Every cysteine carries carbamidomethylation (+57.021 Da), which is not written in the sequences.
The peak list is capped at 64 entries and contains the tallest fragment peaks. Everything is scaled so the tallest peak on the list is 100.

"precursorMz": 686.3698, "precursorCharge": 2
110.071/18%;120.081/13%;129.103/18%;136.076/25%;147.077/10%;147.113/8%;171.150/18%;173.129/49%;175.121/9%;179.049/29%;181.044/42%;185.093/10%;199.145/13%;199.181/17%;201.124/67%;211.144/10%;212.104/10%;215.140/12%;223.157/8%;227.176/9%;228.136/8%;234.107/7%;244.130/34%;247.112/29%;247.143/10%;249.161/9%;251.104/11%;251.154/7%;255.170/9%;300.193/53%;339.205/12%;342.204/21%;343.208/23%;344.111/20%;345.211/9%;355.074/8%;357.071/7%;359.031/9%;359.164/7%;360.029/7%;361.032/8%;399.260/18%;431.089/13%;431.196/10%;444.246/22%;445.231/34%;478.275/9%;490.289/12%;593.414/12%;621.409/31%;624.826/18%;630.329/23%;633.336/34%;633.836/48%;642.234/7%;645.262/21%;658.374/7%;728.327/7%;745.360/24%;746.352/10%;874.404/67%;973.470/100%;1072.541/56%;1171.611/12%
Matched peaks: 171.150 = internal VV-28; 173.129 = a2; 175.121 = y1; 199.145 = internal VV; 201.124 = b2; 228.136 = internal NI; 300.193 = b3; 399.260 = b4; 630.329 = y5; 728.327 = y6-17; 745.360 = y6; 874.404 = y7; 973.470 = y8; 1072.541 = y9; 1171.611 = y10
Best match: SLVVVEDNNNIR
Assignment confidence: confident, 99%
Competing matches: -
Calculated monoisotopic mass: 1370.7154 Da
Explained intensity: 40%
Bond coverage: 7 of 11
Measured neutral mass: 1370.725 Da
Order taken from the database: S1-L2, N8-I11

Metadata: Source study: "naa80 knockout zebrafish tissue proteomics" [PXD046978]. The sample comes from Danio rerio. Recorded for this sample: material: gut; genotype: wild type. The protease used was trypsin. Note that the data were acquired on Orbitrap Exploris 480 with HCD fragmentation.